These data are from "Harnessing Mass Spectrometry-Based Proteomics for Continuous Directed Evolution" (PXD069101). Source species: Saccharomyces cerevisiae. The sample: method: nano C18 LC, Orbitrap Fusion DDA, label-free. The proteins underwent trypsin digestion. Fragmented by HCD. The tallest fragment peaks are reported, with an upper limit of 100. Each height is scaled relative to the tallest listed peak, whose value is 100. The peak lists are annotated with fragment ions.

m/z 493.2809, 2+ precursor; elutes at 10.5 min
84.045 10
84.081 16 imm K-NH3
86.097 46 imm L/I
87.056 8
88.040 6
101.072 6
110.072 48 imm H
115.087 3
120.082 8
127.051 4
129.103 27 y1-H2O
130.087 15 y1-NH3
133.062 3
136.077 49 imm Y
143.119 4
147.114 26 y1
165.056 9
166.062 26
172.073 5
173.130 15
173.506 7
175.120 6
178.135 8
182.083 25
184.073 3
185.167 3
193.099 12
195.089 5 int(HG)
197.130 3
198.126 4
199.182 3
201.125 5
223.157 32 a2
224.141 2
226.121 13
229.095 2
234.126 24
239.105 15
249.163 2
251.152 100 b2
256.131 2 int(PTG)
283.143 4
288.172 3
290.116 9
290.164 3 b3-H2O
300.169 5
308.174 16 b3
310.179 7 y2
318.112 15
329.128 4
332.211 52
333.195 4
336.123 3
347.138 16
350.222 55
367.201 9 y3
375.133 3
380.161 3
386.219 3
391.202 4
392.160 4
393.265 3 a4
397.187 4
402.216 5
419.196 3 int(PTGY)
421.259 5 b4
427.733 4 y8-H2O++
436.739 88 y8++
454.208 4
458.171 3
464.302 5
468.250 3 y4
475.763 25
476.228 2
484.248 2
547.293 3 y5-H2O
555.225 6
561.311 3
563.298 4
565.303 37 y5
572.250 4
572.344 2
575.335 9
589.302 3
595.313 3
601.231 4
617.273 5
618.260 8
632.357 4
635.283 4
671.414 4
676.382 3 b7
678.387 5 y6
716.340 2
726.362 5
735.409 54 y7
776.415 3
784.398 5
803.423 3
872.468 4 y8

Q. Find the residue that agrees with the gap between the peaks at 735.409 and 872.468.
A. Observed difference: 137.059. Matching residue: histidine (H). Residue mass: 137.059.

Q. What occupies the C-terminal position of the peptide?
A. Lysine (K).

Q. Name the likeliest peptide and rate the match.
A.
- LHGLPTGYK (confidence 99%)